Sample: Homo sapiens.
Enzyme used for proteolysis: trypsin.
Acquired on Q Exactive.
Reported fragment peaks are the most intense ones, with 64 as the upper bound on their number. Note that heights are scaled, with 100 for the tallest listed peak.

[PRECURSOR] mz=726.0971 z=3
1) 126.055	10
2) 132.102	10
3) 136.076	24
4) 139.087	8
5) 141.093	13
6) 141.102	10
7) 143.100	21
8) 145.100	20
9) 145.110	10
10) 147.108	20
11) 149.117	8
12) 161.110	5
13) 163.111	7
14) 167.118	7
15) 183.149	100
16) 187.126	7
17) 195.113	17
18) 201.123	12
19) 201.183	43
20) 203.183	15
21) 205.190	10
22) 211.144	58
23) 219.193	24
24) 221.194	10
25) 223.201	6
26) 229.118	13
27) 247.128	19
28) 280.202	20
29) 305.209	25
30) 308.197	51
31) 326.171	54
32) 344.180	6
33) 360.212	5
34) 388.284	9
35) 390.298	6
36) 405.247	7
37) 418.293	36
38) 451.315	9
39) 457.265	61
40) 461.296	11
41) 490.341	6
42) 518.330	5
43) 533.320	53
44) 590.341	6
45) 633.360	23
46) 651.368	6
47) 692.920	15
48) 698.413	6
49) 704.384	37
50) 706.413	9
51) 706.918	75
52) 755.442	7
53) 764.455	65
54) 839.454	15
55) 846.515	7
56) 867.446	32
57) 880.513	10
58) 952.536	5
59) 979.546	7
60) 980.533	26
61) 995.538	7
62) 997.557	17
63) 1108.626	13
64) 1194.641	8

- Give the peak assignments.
  * 132.102 = y1 +L
* 247.128 = y2 +D
* 360.212 = y3 +L
* 457.265 = y4 +P
* 764.455 = y7 +PPI
* 418.293 = b1 +[iTRAQ8plex]-L
* 533.320 = b2 +D
* 590.341 = b3 +G
* 704.384 = b4 +N
* 867.446 = b5 +Y
* 980.533 = b6 +L
* 706.918 = b7 2+ +K[iTRAQ8plex]
* 755.442 = b8 2+ +P
* 229.118 = y2-H2O
* 698.413 = b7-NH3 2+
* 390.298 = a1
* 839.454 = a5
* 952.536 = a6
* 308.197 = internal PPI
* 326.171 = internal PLD
* 405.247 = internal PPIP
* 518.330 = internal PPIPL
* 633.360 = internal PPIPLD
* 136.076 = imm. Y
* 305.209 = cleaved tag

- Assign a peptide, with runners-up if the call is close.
  [iTRAQ8plex]-LDGNYLK[iTRAQ8plex]PPIPLDL
Confidence: high
Next best: -